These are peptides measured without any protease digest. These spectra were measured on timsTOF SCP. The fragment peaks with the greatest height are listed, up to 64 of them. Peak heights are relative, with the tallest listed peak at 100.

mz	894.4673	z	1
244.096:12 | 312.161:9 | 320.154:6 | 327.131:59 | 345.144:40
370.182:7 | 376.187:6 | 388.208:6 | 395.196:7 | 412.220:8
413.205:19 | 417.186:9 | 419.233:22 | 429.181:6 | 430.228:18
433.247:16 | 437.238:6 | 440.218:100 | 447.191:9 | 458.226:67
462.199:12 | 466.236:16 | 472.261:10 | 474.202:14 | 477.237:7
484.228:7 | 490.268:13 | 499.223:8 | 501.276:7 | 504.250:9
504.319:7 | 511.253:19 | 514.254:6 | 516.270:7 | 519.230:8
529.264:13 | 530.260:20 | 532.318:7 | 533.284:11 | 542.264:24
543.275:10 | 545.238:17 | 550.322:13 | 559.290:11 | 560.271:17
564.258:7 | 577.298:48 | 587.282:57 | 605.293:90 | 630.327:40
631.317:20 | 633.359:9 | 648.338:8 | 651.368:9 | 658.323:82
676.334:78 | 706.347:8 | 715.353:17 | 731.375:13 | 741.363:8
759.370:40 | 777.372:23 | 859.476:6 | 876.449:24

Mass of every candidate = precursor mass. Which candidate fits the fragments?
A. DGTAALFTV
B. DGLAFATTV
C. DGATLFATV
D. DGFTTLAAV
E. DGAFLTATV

Final answer: C, DGATLFATV. Matched b and y ions per candidate: 5 for A, 3 for B, 9 for C, 2 for D and 7 for E.

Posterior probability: 0.99
Assigned peaks: 437.238 = y(4) | 550.322 = y(5) | 651.368 = y(6) | 244.096 = b(3) | 345.144 = b(4) | 458.226 = b(5) | 605.293 = b(6) | 676.334 = b(7) | 777.372 = b(8) | 419.233 = y(4)-H2O | 532.318 = y(5)-H2O | 633.359 = y(6)-H2O | 327.131 = b(4)-H2O | 440.218 = b(5)-H2O | 587.282 = b(6)-H2O | 658.323 = b(7)-H2O | 759.370 = b(8)-H2O | 430.228 = a(5) | 577.298 = a(6) | 648.338 = a(7) | 876.449 = prec-H2O | 433.247 = internal ATLF